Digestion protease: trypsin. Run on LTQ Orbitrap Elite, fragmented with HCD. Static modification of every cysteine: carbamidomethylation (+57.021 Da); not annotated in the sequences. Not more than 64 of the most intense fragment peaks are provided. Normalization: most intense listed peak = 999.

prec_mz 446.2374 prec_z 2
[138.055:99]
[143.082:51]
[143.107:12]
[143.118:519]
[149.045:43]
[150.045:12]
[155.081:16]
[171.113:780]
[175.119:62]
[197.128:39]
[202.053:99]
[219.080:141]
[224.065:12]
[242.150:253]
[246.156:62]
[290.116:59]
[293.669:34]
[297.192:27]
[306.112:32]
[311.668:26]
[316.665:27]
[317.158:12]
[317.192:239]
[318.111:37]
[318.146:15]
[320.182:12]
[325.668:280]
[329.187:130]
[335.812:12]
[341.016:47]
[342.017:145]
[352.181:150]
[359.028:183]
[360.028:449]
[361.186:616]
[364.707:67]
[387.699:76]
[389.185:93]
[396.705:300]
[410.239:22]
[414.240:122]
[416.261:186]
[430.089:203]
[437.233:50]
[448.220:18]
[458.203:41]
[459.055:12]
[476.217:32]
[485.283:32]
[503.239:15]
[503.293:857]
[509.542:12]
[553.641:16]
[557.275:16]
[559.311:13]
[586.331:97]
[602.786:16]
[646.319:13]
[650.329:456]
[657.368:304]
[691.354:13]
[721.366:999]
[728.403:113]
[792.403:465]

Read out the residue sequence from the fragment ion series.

Precursor (2+) at m/z 446.2374: neutral mass 890.460 Da.

The y-ion series, read from the C-terminus, with a start of 19.018 (water plus a proton):
y1 175.119: +156.101 = R
y2 246.156: +71.037 = A
y3 317.192: +71.036 = A
y4 416.261: +99.069 = V
y5 503.293: +87.032 = S
y6 650.329: +147.036 = M(+15.99)
y7 721.366: +71.037 = A
y8 792.403: +71.037 = A
Last y ion to whole peptide (MH+): 99.06 = V

Reading the b ions from the N-terminus, with a proton (1.007) as the start:
b2 171.113: +170.106 = a gap consistent with A + V, or G + L/I
b3 242.150: +71.037 = A
b4 389.185: +147.035 = M(+15.99)
b5 476.217: +87.032 = S
b7 646.319: +170.102 = a gap consistent with A + V, or G + L/I
Mass difference, last b ion to MH+ minus H2O: 227.14 = a gap consistent with A + R, or L/I + N, or Q + V

Record: peptide VAAM[+15.9949]SVAAR, matched; mass 890.464 Da, calculated.

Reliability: 99%
Fragment assignments: 143.082 internal AA | 143.118 a2 | 171.113 b2 | 175.119 y1 | 219.080 internal AM[+15.9949] | 242.150 b3 | 246.156 y2 | 290.116 internal AAM[+15.9949] | 293.669 y6-CH4SO++ | 306.112 internal AM[+15.9949]S | 316.665 y6-H2O++ | 317.158 y6-NH3++ | 317.192 y3 | 325.668 y6++ | 329.187 y7-CH4SO++ | 352.181 y7-H2O++ | 361.186 y7++ | 364.707 y8-CH4SO++ | 387.699 y8-H2O++ | 389.185 b4 | 396.705 y8++ | 414.240 precursor-CH4SO++ | 416.261 y4 | 437.233 precursor-H2O++ | 448.220 a5 | 458.203 b5-H2O | 476.217 b5 | 485.283 y5-H2O | 503.293 y5 | 557.275 b6-H2O | 586.331 y6-CH4SO | 646.319 b7 | 650.329 y6 | 657.368 y7-CH4SO | 721.366 y7 | 728.403 y8-CH4SO | 792.403 y8